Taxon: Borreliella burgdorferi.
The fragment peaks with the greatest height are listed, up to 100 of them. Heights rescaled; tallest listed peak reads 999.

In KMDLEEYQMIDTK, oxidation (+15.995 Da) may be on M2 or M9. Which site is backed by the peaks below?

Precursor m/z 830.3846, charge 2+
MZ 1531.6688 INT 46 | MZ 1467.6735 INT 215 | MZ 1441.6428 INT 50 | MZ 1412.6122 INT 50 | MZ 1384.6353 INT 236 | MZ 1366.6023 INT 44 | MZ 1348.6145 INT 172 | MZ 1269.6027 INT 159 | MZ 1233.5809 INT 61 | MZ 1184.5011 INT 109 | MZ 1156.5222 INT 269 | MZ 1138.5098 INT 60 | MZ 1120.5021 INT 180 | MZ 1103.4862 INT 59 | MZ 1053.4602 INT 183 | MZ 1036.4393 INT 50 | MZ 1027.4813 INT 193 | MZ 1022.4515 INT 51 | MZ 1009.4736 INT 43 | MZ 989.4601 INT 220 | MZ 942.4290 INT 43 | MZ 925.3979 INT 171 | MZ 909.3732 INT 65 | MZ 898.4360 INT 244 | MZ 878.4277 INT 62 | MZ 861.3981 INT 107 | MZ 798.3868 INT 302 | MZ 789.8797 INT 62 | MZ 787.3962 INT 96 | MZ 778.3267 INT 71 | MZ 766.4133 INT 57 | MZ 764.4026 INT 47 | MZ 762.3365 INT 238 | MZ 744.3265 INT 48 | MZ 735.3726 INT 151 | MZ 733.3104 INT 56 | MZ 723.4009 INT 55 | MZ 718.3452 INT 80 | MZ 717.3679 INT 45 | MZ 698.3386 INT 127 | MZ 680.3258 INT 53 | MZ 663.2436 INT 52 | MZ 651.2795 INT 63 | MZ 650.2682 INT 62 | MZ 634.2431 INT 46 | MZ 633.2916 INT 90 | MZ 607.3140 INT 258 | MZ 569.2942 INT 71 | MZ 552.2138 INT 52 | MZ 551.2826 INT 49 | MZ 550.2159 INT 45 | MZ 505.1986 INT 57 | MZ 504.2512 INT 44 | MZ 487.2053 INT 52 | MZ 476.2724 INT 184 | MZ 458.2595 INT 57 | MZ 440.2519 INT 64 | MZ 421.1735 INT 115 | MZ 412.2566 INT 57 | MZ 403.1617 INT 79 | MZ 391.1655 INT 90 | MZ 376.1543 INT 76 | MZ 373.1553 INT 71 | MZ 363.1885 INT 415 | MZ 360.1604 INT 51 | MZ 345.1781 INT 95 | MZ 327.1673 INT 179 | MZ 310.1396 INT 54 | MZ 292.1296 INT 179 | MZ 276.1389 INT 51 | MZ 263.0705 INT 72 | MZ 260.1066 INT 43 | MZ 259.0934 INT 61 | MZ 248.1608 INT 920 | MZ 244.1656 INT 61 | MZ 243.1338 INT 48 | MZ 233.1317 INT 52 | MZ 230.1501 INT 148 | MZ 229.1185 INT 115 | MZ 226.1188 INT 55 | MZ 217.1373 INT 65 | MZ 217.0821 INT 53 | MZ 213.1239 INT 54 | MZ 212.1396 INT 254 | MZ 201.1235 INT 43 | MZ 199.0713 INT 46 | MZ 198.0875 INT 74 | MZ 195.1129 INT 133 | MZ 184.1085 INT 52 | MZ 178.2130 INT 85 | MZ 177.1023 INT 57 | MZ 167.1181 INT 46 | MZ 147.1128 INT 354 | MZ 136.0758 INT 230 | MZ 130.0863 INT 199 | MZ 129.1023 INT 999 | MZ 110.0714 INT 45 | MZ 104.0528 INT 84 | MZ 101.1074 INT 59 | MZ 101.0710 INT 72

The modification is on M2: KM[Oxidation]DLEEYQMIDTK. Looking at y5 at 607.3140, y7 at 898.4360 and y9 at 1156.5222, the match is with M2, not with M9.

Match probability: 0.99
Annotated peaks:
129.1023	y1-H2O
248.1608	y2
363.1885	y3
147.1128	y1
798.3868	prec-CH4SO++
1156.5222	y9
607.3140	y5
212.1396	b2-CH4SO
898.4360	y7
762.3365	b6
1384.6353	y11
136.0758	immonium Y
989.4601	b8-CH4SO
1467.6735	y12-CH4SO
130.0863	y1-NH3
1027.4813	y8
476.2724	y4
1053.4602	b8
1120.5021	b9-CH4SO
292.1296	int YQ
327.1673	b3-CH4SO
1348.6145	b11-CH4SO
925.3979	b7
1269.6027	y10
735.3726	y6
230.1501	y2-H2O
698.3386	b6-CH4SO
421.1735	int EYQ
229.1185	int DL
1184.5011	b9
861.3981	b7-CH4SO
345.1781	y3-H2O
391.1655	b3
633.2916	b5
104.0528	immonium M
718.3452	y6-NH3
403.1617	int EYQ-H2O
376.1543	int M[Oxidation]DL
101.0710	immonium Q
263.0705	int M[Oxidation]D
569.2942	b5-CH4SO
373.1553	b3-H2O
440.2519	b4-CH4SO
259.0934	int EE
1233.5809	b10-CH4SO
1138.5098	y9-H2O
101.1074	a1
505.1986	int M[Oxidation]DLE
458.2595	y4-H2O
217.0821	int DT
552.2138	int EYQM
487.2053	int DLEE
276.1389	b2
360.1604	int MID
1412.6122	b11
1036.4393	b8-NH3
243.1338	int LE
744.3265	b6-H2O
199.0713	int DT-H2O
1531.6688	y12
717.3679	y6-H2O
550.2159	int EEYQ
504.2512	b4
201.1235	int DL-CO
260.1066	int QM
1009.4736	y8-H2O